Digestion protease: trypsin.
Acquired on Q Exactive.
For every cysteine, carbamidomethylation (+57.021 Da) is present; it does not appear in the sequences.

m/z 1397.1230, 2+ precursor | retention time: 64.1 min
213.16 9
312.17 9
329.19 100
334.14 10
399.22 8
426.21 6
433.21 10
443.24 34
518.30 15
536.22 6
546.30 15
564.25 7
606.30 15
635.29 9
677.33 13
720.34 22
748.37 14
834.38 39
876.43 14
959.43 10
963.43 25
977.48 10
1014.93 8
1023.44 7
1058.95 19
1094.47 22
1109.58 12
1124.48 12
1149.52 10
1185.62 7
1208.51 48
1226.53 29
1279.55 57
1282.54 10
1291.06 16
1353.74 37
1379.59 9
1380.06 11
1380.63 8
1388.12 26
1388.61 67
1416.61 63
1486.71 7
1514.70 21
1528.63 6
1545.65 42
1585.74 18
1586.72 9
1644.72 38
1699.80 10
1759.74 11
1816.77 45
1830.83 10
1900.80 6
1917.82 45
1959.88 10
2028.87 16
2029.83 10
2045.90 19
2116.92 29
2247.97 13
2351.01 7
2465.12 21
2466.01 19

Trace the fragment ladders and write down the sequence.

The precursor at m/z 1397.1230 with charge 2+ has a neutral mass of 2792.231 Da.

y series, C-terminal end first, starting from the mass of water plus a proton (19.018):
y 329.19: +310.17 = unidentified residues
y 443.24: +114.05 = N
y 606.30: +163.06 = Y
y 720.34: +114.04 = N
y 834.38: +114.04 = N
y 963.43: +129.05 = E
y 1094.47: +131.04 = M
y 1208.51: +114.04 = N
y 1279.55: +71.04 = A
y 1416.61: +137.06 = H
y 1545.65: +129.04 = E
y 1644.72: +99.07 = V
y 1759.74: +115.02 = D
y 1816.77: +57.03 = G
y 1917.82: +101.05 = T
y 2045.90: +128.08 = Q
y 2116.92: +71.02 = A
y 2247.97: +131.05 = M
From the final y ion to the whole peptide (MH+): 545.27 = unidentified residues

b series, N-terminal end first, starting from the mass of a proton (1.007):
b2 213.16: +212.15 = a gap consistent with L/I + V
b 399.22: +186.06 = a gap consistent with W, or A + D, or E + G
b 546.30: +147.08 = F
b 677.33: +131.03 = M
b 748.37: +71.04 = A
b 876.43: +128.06 = Q
b 977.48: +101.05 = T
b 1149.52: +172.04 = a gap consistent with D + G
b 1514.70: +365.18 = unidentified residues
b 1585.74: +71.04 = A
b 1830.83: +245.09 = a gap consistent with M + N
b 1959.88: +129.05 = E
b 2351.01: +391.13 = unidentified residues

Result: {212.15}{186.06}FMAQTGDVEHANMENNYN{310.17}, incomplete where a mass is shown.

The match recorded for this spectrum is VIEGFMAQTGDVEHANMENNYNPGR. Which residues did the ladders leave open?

Gap 212.15 -> VI (212.152)
Gap 186.06 -> EG (186.064)
Gap 310.17 -> PGR (310.175)
Peptide mass: 2792.228 Da (calculated).

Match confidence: 0.99
Identified fragments: 213.16 b2+, 312.17 y3-NH3+, 329.19 y3+, 334.14 int. EGF, 399.22 b4+, 426.21 y4-NH3+, 443.24 y4+, 518.30 a5+, 546.30 b5+, 606.30 y5+, 677.33 b6+, 720.34 y6+, 748.37 b7+, 834.38 y7+, 876.43 b8+, 963.43 y8+, 977.48 b9+, 1014.93 y18-NH3++, 1023.44 y18++, 1058.95 y19++, 1094.47 y9+, 1124.48 y20++, 1149.52 b11+, 1208.51 y10+, 1226.53 y22++, 1279.55 y11+, 1282.54 y23-NH3++, 1291.06 y23++, 1388.12 precursor-H2O++, 1388.61 precursor-NH3++, 1416.61 y12+, 1514.70 b14+, 1528.63 y13-NH3+, 1545.65 y13+, 1585.74 b15+, 1644.72 y14+, 1759.74 y15+, 1816.77 y16+, 1830.83 b17+, 1900.80 y17-NH3+, 1917.82 y17+, 1959.88 b18+, 2028.87 y18-NH3+, 2045.90 y18+, 2116.92 y19+, 2247.97 y20+, 2351.01 b21+